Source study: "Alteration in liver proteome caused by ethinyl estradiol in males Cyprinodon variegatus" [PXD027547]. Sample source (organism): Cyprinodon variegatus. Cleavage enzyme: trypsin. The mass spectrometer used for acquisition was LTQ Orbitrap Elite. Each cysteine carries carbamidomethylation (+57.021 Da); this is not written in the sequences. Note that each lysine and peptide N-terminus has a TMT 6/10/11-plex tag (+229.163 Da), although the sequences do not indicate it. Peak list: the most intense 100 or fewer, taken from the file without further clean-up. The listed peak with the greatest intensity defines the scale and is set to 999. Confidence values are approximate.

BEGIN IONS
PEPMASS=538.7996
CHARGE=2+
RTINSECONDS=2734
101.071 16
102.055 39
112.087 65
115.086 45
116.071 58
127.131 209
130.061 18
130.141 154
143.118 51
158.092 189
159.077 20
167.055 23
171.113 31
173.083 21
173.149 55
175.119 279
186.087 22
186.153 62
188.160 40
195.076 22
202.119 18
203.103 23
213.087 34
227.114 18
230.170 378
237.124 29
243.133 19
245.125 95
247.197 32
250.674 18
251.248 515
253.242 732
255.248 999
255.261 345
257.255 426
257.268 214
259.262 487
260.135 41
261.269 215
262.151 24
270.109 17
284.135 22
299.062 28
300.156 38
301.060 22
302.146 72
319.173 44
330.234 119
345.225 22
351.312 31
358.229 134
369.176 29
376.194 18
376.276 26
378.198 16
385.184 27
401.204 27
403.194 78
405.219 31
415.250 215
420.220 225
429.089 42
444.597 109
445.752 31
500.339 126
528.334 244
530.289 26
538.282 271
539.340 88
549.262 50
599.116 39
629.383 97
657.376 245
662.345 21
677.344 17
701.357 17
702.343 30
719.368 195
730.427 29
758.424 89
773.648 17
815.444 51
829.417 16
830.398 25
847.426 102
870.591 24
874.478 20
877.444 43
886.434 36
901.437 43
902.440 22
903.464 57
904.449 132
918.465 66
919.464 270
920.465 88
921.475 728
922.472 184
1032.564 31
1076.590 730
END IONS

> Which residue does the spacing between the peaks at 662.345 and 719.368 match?
The gap equals 57.023 and corresponds to glycine (G), which has a residue mass of 57.021.

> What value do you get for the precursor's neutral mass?
First m/z − 1.00728, then × 2: 1075.585 Da.

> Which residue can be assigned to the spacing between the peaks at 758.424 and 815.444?
gap=57.020; residue=glycine (G); residue mass=57.021

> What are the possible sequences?
QGLETGSR (confidence 99%)

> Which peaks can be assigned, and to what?
p	1076.590
whole tag	230.170
y(1)	175.119
b(4)	657.376
b(3)	528.334
y(4)	420.220
b(2)	415.250
tag reporter	127.131
y(7)	719.368
y(1)-NH3	158.092
tag reporter	130.141
b(1)	358.229
a(3)	500.339
a(1)	330.234
a(4)	629.383
y(2)-NH3	245.125
b(5)	758.424
y(4)-NH3	403.194
y(3)-NH3	302.146
imm R-NH3	112.087
b(6)	815.444
y(5)	549.262
y(3)	319.173
imm E	102.055
internal-GLE	300.156
y(7)-NH3	702.343
a(5)	730.427
internal-GLET	401.204
p-NH3++	530.289
y(2)	262.151
y(6)	662.345
y(7)-H2O	701.357
imm Q	101.071

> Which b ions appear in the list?
b1, b2, b3, b4, b5 and b6.